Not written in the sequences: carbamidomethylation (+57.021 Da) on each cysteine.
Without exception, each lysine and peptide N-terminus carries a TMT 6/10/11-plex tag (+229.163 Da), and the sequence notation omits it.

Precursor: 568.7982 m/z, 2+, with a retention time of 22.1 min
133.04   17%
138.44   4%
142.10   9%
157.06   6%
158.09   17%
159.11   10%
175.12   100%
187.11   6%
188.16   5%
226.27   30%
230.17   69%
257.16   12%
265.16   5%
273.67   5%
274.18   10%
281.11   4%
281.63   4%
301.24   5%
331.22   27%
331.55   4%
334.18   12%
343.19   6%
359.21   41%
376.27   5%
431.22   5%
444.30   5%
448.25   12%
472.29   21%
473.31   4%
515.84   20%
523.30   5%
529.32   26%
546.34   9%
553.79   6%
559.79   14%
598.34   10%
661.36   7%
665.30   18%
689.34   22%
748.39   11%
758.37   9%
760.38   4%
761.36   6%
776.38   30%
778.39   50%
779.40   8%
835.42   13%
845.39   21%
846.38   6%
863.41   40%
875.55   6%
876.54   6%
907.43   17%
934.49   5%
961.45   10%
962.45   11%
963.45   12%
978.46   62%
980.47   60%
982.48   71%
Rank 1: ELGCSSVR
Probability: 99%
Other possibilities: n/a
Mass error: -3.5 ppm
Intensity explained: 59%
Cleavages seen: 7 of 7
Protein's organism: Homo sapiens
Measured neutral mass: 1135.582 Da
Assignments: {"175.12": "y1", "274.18": "y2", "448.25": "y4", "665.30": "y6", "778.39": "y7", "359.21": "b1", "472.29": "b2", "529.32": "b3", "689.34": "b4", "776.38": "b5", "863.41": "b6", "158.09": "y1-NH3", "257.16": "y2-NH3", "431.22": "y4-NH3", "760.38": "y7-H2O", "761.36": "y7-NH3", "758.37": "b5-H2O", "845.39": "b6-H2O", "331.22": "a1", "444.30": "a2", "748.39": "a5", "835.42": "a6", "559.79": "precursor-H2O^2", "159.11": "int. SV-CO", "187.11": "int. SV", "133.04": "immonium C(cam)", "230.17": "intact tag"}

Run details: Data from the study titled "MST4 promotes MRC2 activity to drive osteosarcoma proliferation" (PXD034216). The sample material stems from Homo sapiens. Sample details: strain: SaOS-2; material: osteosarcoma cells; tmt mix: MST4 overexpression and empty vector control, three replicates each. enzyme=trypsin. The measurements used Orbitrap Fusion as the mass spectrometer and HCD for fragmentation.